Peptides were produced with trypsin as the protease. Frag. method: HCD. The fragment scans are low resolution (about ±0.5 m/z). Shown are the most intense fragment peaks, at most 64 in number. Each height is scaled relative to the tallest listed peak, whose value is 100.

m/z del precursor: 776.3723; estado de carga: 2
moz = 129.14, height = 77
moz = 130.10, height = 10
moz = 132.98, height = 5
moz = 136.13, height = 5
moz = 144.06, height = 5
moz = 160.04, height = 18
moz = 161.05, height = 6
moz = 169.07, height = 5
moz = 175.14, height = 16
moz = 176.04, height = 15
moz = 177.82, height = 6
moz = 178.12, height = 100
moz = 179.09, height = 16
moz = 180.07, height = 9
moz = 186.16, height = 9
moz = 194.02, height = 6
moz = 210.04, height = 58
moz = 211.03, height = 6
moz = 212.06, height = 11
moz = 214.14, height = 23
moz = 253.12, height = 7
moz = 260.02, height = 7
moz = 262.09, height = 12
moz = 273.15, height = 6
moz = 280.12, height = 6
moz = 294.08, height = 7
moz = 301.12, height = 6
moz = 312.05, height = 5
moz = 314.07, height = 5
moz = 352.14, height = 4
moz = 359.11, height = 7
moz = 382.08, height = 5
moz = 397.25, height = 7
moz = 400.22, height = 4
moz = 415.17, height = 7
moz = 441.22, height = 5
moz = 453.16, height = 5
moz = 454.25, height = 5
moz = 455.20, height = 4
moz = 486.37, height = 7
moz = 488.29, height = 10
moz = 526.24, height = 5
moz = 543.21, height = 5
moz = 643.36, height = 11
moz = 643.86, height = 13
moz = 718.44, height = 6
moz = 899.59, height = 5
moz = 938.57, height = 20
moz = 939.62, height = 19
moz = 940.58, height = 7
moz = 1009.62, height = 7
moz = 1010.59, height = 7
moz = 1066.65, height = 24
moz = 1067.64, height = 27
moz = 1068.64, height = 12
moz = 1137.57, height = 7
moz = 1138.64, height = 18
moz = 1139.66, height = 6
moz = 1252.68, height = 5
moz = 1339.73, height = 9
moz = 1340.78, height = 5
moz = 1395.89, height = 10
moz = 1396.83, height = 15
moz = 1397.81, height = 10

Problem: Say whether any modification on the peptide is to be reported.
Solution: Yep: carbamidomethylation on the N-terminus.

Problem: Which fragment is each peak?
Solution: 175.14: y1 | 488.29: y4 | 718.44: y6 | 938.57: y8 | 1009.62: y9 | 1066.65: y10 | 1137.57: y11 | 1395.89: y14 | 214.14: b2 | 301.12: b3 | 415.17: b4 | 486.37: b5 | 543.21: b6 | 400.22: y3-17 | 397.25: b4-18 | 526.24: b6-17 | 129.14: a1 | 186.16: a2 | 273.15: a3 | 136.13: Y immonium

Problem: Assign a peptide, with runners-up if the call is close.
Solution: (cam)-VGSNAGAYGTEALER [0.85]

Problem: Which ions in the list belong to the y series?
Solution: y1, y4, y6, y8, y9, y10, y11 and y14.

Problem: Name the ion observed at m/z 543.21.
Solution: m/z 543.21 is due to b6, that is, the first 6 residues (VGSNAG), charge 1+.